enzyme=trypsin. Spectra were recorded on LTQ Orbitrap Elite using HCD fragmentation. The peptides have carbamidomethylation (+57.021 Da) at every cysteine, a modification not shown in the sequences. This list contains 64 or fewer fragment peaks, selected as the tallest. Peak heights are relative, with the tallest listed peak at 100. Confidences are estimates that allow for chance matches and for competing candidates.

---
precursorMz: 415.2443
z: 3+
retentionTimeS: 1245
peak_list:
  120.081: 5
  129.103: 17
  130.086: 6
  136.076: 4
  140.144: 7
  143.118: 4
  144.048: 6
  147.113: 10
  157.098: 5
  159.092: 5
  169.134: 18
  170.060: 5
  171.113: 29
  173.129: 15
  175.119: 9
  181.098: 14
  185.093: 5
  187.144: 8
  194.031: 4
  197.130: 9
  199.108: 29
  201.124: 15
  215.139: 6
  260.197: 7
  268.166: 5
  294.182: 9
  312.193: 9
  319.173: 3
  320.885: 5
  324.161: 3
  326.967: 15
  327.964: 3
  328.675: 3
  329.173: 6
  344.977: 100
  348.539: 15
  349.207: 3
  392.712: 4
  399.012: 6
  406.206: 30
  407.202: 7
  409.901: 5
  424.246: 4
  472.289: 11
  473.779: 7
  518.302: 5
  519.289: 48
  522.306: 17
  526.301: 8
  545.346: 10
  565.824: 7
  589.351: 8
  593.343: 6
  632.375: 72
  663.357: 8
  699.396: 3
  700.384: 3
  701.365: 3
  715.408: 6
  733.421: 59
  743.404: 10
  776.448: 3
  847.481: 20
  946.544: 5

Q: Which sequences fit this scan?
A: ISPVALHHQ[+0.9840]LK (98%)

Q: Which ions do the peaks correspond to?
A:
mz,ion
147.113,y1
260.197,y2
526.301,y4
663.357,y5
776.448,y6
847.481,y7
424.246,y7^2
946.544,y8
473.779,y8^2
522.306,y9^2
348.539,y9^3
565.824,y10^2
201.124,b2
129.103,y1-H2O
130.086,y1-NH3
173.129,a2